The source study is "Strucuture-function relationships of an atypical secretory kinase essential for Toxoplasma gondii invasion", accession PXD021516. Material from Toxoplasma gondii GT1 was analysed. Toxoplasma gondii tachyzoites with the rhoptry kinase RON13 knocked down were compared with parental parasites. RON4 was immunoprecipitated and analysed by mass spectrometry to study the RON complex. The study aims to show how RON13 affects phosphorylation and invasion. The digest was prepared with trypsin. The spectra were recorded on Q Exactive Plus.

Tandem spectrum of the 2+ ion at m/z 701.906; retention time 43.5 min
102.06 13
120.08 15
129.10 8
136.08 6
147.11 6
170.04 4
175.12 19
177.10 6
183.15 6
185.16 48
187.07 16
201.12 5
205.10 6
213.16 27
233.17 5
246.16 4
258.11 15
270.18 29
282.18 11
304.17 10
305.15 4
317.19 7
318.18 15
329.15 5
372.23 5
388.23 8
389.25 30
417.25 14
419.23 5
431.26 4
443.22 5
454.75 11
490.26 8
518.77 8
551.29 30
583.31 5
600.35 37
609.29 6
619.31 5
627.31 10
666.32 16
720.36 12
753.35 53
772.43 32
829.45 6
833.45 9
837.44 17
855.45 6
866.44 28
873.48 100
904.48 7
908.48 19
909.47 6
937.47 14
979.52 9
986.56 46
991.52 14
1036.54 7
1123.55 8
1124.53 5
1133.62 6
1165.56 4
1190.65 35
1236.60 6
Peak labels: 175.12 is y1, 600.35 is y5, 772.43 is y7, 873.48 is y8, 986.56 is y9, 1133.62 is y10, 1190.65 is y11, 213.16 is b2, 270.18 is b3, 417.25 is b4, 185.16 is a2, 389.25 is a4, 177.10 is int GF-CO, 205.10 is int GF, 304.17 is int VGF, 318.18 is int GFI, 419.23 is int GFIT, 120.08 is F immonium
Proposed peptide: LVGFITATPSQIR
Chance of being right: 99%
Theoretical neutral mass: 1401.7980 Da
Bond coverage: 7 of 12
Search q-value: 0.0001
Neutral mass: 1401.797 Da
Further peaks fit a co-eluting peptide: KGEQPSPIAAGEALSDYAAAR/3 at m/z 701.36, with 246.16 is y2, 317.19 is y3, 388.23 is y4, 443.22 is b4, 551.29 is y5, 627.31 is b6, 666.32 is y6, 753.35 is y7, 837.44 is b8, 866.44 is y8, 908.48 is b9, 937.47 is y9, 979.52 is b10, 1036.54 is b11